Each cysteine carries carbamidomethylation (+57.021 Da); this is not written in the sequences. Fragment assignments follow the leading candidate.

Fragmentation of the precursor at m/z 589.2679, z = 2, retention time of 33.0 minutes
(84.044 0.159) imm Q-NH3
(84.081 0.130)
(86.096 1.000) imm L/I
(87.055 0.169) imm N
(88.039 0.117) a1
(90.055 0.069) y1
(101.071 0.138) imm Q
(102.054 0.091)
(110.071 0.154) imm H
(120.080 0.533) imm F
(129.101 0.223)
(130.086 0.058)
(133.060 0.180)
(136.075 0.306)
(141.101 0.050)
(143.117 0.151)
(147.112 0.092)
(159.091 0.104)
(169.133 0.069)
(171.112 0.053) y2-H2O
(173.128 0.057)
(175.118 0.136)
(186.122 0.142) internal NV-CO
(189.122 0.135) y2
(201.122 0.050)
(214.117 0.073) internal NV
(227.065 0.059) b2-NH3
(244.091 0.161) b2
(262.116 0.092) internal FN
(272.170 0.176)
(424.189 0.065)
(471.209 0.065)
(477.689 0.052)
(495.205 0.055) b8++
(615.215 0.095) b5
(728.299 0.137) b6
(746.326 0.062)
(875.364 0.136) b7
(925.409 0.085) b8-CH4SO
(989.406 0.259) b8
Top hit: DQM(+15.99)SHLFNVA [high, 98%]
Molecular formula: C50H76N14O17S
Precursor error: -1.8 ppm
Explained intensity: 64%
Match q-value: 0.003
Protein's organism: Homo sapiens
Observed mass: 1176.521 Da
Residues the ladder does not order: D1-Q2, M3-H5

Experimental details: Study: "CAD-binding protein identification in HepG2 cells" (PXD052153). In terms of species, the sample is from Homo sapiens. The study asks how CAD (trifunctional carbamoyl-phosphate synthase, aspartate transcarbamoylase, dihydroorotase) promotes cancer cell proliferation. FLAG-tagged CAD was affinity-purified from stably expressing HepG2 cells, and co-purifying proteins were identified by tandem mass spectrometry. The sample: strain: HepG2; material: cell lysate; genotype: stable expression of FLAG-tagged CAD; treatment: pull-down with bait FLAG-CAD; extract: anti-FLAG M2 affinity purification, on-bead tryptic digest. The sample was digested using trypsin. Fragmentation by HCD; spectra measured on Q Exactive.